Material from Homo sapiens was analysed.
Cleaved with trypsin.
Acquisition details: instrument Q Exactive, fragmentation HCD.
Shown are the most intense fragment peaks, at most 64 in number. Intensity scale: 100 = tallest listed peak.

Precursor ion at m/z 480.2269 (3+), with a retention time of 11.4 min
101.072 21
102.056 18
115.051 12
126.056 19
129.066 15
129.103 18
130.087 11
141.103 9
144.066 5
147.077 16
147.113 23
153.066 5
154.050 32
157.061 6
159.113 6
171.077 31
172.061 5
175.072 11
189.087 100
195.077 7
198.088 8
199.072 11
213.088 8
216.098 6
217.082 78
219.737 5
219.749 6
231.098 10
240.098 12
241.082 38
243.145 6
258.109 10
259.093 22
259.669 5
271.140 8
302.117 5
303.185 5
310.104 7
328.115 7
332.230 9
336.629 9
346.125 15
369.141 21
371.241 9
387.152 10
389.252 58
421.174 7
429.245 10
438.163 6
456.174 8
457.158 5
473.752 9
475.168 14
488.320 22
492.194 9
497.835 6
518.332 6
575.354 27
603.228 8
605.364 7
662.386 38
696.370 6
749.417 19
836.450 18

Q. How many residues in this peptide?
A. It contains 12 residues.

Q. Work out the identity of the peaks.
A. 147.11 [y1 +K]; 389.25 [y2 +K[+114.0429]]; 488.32 [y3 +V]; 575.35 [y4 +S]; 662.39 [y5 +S]; 749.42 [y6 +S]; 836.45 [y7 +S]; 217.08 [b2 +SE]; 346.13 [b3 +E]; 475.17 [b4 +E]; 603.23 [b5 +Q]; 129.10 [y1-H2O]; 130.09 [y1-NH3]; 371.24 [y2-H2O]; 473.75 [y8-H2O++]; 199.07 [b2-H2O]; 328.12 [b3-H2O]; 457.16 [b4-H2O]; 189.09 [a2]; 147.08 [SS-CO internal]; 157.06 [SS-H2O internal]; 175.07 [SS internal]; 198.09 [QS-H2O internal]; 216.10 [QS internal]; 231.10 [EE-CO internal]; 240.10 [EQ-H2O internal]; 241.08 [EE-H2O internal]; 258.11 [EQ internal]; 259.09 [EE internal]; 369.14 [EEQ-H2O internal]; 387.15 [EEQ internal]; 429.25 [SVK[+114.0429] internal]; 101.07 [immonium Q]; 102.06 [immonium E]

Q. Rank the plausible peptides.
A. SEEEQSSSSVK[+114.0429]K (secure, 99%)

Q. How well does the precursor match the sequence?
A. Theoretical m/z 480.2267; mass error +0.4 ppm.

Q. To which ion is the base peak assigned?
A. At m/z 189.087 the ion is a2, which denotes the first 2 residues (SE), charge 1+, minus CO.

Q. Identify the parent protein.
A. Heterogeneous nuclear ribonucleoproteins C1/C2 (HNRNPC, P07910), residues 233 to 244.

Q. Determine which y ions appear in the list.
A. y1, y2, y3, y4, y5, y6 and y7.